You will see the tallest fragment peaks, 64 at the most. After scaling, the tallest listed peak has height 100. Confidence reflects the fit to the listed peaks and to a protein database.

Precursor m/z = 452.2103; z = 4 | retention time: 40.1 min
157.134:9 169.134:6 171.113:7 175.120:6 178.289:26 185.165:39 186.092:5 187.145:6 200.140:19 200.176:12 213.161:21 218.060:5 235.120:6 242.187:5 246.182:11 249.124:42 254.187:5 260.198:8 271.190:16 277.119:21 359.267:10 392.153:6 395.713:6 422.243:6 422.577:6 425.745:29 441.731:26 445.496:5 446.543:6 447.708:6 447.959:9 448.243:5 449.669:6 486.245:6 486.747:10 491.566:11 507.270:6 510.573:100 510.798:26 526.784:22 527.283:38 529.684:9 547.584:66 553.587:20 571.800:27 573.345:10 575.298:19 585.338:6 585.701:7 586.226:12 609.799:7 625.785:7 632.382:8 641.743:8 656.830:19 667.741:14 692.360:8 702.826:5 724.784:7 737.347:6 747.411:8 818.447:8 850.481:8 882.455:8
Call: FEGC(+57.02)YHGHADC(+57.02)LLVK, 99%
Formula: C79H116N22O23S2 | Error: +5.3 ppm | Explained intensity: 34% | From protein: Glutamate-1-semialdehyde 2,1-aminomutase (hemL, Q8X4V5) | Position in protein: 138-152 | Neutral mass: 1804.812 Da | Stretches of unproven order: H6-H8, V14-K15
Peaks accounted for: 246.182 = y2 | 249.124 = a2 | 277.119 = b2 | 359.267 = y3 | 392.153 = b10^3 | 445.496 = b11^3 | 447.708 = p-H2O^4 | 447.959 = p-H2O^4 iso1 | 491.566 = y12^3 | 510.573 = y13^3 | 553.587 = y14^3 | 575.298 = y10^2 | 632.382 = y5 | 656.830 = y11^2 | 667.741 = b11^2 | 747.411 = y6 | 818.447 = y7

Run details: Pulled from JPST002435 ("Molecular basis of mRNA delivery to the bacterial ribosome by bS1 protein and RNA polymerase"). Sample source (organism): Escherichia coli. The sample was digested using trypsin. Recorded with HCD fragmentation (instrument: Orbitrap Fusion Lumos).